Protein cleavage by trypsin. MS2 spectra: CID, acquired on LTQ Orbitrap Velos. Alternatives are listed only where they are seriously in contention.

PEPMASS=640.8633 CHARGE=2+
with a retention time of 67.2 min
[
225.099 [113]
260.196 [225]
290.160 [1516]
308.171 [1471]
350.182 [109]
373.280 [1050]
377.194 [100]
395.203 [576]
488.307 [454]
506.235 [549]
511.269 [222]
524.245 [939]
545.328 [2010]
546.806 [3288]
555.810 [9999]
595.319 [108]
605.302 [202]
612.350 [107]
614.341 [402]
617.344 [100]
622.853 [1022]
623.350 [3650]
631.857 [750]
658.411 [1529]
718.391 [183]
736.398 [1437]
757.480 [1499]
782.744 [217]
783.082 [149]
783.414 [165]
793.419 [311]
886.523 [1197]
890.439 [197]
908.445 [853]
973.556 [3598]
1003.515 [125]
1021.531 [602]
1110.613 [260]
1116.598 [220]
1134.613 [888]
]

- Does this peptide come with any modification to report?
  No, nothing to report.

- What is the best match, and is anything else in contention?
  GIHSEVIGDLIK [99%]

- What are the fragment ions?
  225.099 [internal HS]; 260.196 [y2]; 290.160 [b3-H2O]; 308.171 [b3]; 373.280 [y3]; 377.194 [b4-H2O]; 395.203 [b4]; 488.307 [y4]; 506.235 [b5-H2O]; 511.269 [b10++]; 524.245 [b5]; 545.328 [y5]; 546.806 [y10-H2O++]; 555.810 [y10++]; 605.302 [b6-H2O]; 612.350 [y11++]; 631.857 [precursor-H2O++]; 658.411 [y6]; 718.391 [b7-H2O]; 736.398 [b7]; 757.480 [y7]; 793.419 [b8]; 886.523 [y8]; 890.439 [b9-H2O]; 908.445 [b9]; 973.556 [y9]; 1003.515 [b10-H2O]; 1021.531 [b10]; 1110.613 [y10]; 1116.598 [b11-H2O]; 1134.613 [b11]

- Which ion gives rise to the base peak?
  m/z 555.810: y10++, the last 10 residues (HSEVIGDLIK), charge 2+.

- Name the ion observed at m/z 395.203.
  m/z 395.203 is identified as b4, representing the first 4 residues (GIHS), charge 1+.